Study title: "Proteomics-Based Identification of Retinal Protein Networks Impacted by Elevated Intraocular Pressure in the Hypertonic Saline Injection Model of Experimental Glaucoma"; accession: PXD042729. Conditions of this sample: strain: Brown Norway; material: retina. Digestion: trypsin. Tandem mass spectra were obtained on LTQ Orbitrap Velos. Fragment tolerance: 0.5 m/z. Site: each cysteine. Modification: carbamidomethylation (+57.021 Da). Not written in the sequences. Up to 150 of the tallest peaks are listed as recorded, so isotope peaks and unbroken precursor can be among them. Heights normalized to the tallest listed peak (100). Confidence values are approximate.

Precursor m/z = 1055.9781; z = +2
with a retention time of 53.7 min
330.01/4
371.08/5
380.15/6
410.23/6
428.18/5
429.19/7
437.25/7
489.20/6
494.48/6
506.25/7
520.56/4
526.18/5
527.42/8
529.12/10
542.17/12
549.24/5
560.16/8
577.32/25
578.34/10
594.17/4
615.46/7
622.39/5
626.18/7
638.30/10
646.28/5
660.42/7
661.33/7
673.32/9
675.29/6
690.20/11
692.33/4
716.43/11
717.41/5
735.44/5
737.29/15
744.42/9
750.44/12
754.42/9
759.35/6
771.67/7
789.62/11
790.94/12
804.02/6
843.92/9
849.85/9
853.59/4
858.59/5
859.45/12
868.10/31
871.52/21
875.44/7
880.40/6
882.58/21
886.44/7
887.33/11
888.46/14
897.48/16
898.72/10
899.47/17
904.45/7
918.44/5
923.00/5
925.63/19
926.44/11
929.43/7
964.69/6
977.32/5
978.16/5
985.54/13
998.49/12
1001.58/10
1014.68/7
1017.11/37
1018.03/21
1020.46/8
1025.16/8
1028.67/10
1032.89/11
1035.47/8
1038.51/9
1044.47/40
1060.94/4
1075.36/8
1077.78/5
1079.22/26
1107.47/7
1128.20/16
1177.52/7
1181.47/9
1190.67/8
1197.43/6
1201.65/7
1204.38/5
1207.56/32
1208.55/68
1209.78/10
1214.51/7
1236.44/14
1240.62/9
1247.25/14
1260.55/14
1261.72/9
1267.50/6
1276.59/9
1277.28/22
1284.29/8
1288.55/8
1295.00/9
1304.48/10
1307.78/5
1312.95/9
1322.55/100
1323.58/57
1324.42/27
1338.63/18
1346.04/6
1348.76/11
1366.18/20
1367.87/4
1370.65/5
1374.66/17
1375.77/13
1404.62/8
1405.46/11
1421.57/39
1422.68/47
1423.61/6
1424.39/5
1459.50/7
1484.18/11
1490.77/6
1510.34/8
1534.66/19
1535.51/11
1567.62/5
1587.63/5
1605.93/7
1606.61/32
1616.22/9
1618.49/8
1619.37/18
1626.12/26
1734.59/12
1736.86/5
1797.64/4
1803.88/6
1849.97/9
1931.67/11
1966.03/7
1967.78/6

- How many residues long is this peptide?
  17 residues in total.

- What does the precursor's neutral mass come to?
  Multiplying (m/z − 1.00728) by 2 gives a neutral mass of 2109.942 Da.

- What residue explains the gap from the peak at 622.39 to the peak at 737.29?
  Taking the difference yields 114.90, in agreement with aspartate (D), residue mass 115.03.

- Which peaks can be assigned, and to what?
  y5 at 622.39 | y6 at 737.29 | y7 at 897.48 | y8 at 1044.47 | y9 at 1207.56 | y10 at 1322.55 | y11 at 1421.57 | y12 at 1534.66 | y13 at 1605.93 | y14 at 1734.59 | y14^2+ at 868.10 | y15 at 1849.97 | y15^2+ at 925.63 | b4 at 506.25 | b5 at 577.32 | b6 at 690.20 | b7 at 789.62 | b8 at 904.45 | b10 at 1214.51 | b11 at 1374.66 | b13 at 1618.49 | y7-NH3 at 880.40 | y10-H2O at 1304.48 | y11-NH3 at 1404.62 | b4-NH3 at 489.20 | b5-NH3 at 560.16 | b6-NH3 at 673.32 | b8-H2O at 886.44 | b8-NH3 at 887.33 | b10-NH3 at 1197.43 | a5 at 549.24 | b5 iso1 at 578.34 | y10 iso1 at 1323.58 | b11 iso1 at 1375.77 | y12 iso1 at 1535.51

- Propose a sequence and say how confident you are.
  * NFDEALVDYFCDEFKAK, very strong, 99%

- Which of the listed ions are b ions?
  b4, b5, b6, b7, b8, b10, b11 and b13.